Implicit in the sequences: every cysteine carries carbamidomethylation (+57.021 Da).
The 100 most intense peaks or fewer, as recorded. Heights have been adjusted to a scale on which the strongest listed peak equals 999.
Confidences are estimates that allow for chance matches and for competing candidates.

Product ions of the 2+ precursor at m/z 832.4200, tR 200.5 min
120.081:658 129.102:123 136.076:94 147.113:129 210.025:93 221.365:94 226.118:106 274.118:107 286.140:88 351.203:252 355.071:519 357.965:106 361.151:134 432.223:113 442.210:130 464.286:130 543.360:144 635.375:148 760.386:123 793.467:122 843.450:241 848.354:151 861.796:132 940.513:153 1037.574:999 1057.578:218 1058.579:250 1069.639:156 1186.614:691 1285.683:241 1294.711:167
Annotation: 1186.614 (y10); 120.081 (imm F); 351.203 (y3); 1058.579 (y9 iso1); 843.450 (y7); 1285.683 (y11); 1057.578 (y9); 361.151 (b4-H2O); 464.286 (y4); 147.113 (y1); 129.102 (y1-H2O); 760.386 (y13^2); 274.118 (b3-H2O)
Peptide call: GSFSVETIFTMIGFK
Confidence: 99%
Other contenders: none found
Modifications: none | Chemical formula: C78H118N16O22S | Calculated mass: 1662.8327 Da | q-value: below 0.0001 | Protein: Serine/threonine-protein phosphatase 5 (pph-5, Q9NES8) | Location: 275-289 | Organism: Caenorhabditis elegans | Observed mass: 1662.825 Da | Stretches of unproven order: G1-S2, F3-S4, T7-I8, F9-M11, G13-F14

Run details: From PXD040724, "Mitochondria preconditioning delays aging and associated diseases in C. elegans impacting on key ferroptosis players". Sample from Caenorhabditis elegans. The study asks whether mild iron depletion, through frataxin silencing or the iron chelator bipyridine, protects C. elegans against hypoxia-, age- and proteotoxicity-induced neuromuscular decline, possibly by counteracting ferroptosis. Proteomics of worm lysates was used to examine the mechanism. Cleaved with trypsin. For these measurements the instrument was Q Exactive.